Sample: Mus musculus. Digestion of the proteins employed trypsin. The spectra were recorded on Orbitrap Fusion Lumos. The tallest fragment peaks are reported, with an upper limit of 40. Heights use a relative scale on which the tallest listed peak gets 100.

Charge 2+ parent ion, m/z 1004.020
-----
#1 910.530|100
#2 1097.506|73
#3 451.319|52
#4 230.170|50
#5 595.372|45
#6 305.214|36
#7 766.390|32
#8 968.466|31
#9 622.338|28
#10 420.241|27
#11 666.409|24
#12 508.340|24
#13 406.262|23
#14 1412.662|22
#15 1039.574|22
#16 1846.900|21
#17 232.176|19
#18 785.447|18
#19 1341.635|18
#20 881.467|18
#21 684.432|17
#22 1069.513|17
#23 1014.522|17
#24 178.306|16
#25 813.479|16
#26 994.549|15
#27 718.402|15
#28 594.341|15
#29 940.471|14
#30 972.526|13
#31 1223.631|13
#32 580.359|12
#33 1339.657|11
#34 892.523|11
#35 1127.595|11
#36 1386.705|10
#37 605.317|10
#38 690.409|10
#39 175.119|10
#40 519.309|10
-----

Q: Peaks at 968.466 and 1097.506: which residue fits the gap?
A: A difference of 129.040 is observed; it matches glutamate (E), residue mass 129.043.

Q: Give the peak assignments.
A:
m/z 451.32: y1
m/z 508.34: y2
m/z 595.37: y3
m/z 666.41: y4
m/z 813.48: y5
m/z 910.53: y6
m/z 1039.57: y7
m/z 406.26: b1
m/z 622.34: b3
m/z 766.39: b5
m/z 968.47: b6
m/z 1097.51: b7
m/z 1341.64: b9
m/z 1412.66: b10
m/z 892.52: y6-H2O
m/z 1223.63: y8-H2O
m/z 594.34: a3
m/z 940.47: a6
m/z 1069.51: a7
m/z 305.21: intact tag

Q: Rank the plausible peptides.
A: (tmtpro)-TSEGSW(ox)EPFASGK(tmtpro)
Assignment confidence: 90%
Other contenders: none found

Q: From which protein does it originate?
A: Transthyretin (Ttr, P07309), residues 56 to 68.